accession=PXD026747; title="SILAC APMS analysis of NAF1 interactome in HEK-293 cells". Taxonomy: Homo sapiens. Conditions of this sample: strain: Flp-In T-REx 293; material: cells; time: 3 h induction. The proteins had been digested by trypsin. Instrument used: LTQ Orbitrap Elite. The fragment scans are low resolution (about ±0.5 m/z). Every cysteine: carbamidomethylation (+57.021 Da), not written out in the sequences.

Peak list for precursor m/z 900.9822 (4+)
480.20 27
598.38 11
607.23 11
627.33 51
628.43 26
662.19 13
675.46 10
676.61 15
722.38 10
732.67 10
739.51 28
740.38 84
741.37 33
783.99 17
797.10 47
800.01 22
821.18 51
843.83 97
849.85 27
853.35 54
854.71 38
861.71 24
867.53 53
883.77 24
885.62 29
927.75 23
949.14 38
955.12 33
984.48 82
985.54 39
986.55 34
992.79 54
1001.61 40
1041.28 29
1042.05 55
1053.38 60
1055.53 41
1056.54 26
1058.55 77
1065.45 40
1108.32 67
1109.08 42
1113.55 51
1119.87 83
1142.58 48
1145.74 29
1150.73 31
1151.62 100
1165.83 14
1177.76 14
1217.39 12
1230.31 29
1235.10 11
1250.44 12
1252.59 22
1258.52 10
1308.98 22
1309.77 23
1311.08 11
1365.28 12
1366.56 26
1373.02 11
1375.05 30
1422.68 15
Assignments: 480.20 (y_4), 627.33 (y_5 +M[+15.9949]), 740.38 (y_6 +I), 853.35 (y_7 +L), 984.48 (y_8 +M), 1055.53 (y_9 +A), 1142.58 (y_10 +S), 1053.38 (y_20^2+), 783.99 (b_15^2+), 1001.61 (b_19^2+), 1058.55 (b_20^2+ +L), 797.10 (b_23^3+ +TDG), 1230.31 (b_24^2+ +A), 1375.05 (b_27^2+ +SAM), 1041.28 (b_30^3+ +LIM[+15.9949]), 722.38 (y_6-H2O), 1252.59 (y_12-H2O), 885.62 (b_8-H2O), 739.51 (b_21^3+ or b_14-H2O^2+), 628.43 (y_5 M+1), 741.37 (y_6 M+1), 985.54 (y_8 M+1), 1056.54 (y_9 M+1)
Possible identities:
- LK[+4.0251]PAFIK[+4.0251]PYGTVTAANSSFLTDGASAMLIM[+15.9949]AEEK[+4.0251] - 99%
Modified residues: a SILAC label on K2, a SILAC label on K7, oxidation on M30 and a SILAC label on K34
Formula: C161H246[2H]12N38O50S2
Theoretical neutral mass: 3599.9009 Da
Matched intensity: 42%
Bonds covered: 12 of 33
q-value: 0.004
Source protein: Trifunctional enzyme subunit beta, mitochondrial (HADHB, P55084)
Organism: Homo sapiens
Measured neutral mass: 3599.900 Da